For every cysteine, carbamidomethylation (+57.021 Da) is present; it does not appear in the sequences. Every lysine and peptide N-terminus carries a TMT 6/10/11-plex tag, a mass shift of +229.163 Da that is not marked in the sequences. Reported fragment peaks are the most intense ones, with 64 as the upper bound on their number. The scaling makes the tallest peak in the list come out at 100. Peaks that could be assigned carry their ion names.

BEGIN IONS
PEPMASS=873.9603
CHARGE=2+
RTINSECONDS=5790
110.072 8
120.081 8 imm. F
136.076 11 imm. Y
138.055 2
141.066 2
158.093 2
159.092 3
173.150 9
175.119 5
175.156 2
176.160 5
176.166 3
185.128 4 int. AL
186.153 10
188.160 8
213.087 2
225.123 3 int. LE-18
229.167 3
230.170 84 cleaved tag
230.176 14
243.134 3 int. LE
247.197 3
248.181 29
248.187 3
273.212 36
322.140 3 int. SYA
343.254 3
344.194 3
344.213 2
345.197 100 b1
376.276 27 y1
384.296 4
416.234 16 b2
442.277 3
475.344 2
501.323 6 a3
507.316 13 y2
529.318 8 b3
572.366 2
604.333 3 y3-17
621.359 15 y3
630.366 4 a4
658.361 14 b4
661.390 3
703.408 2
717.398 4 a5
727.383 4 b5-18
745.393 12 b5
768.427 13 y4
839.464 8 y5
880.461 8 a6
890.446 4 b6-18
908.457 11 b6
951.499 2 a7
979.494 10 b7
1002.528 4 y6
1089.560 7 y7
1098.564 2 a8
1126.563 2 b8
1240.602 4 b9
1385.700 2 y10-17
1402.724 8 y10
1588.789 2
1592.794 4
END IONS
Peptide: N(deam)ALESYAFNMK, 0.99
Formula: C73[13C]8H125N15[15N]2O23S | Calculated mass: 1745.9064 Da | Precursor error: -0.2 ppm | Bonds covered: 10 of 10 | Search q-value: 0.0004 | Measured neutral mass: 1745.906 Da | Order not shown by the fragments: none

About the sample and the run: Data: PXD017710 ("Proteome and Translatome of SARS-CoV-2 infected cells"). Species sampled: Homo sapiens. Sample conditions: run type: fraction series; material: cells; fraction: 4. Proteolysis: trypsin. Spectra were recorded on Q Exactive HF using HCD fragmentation.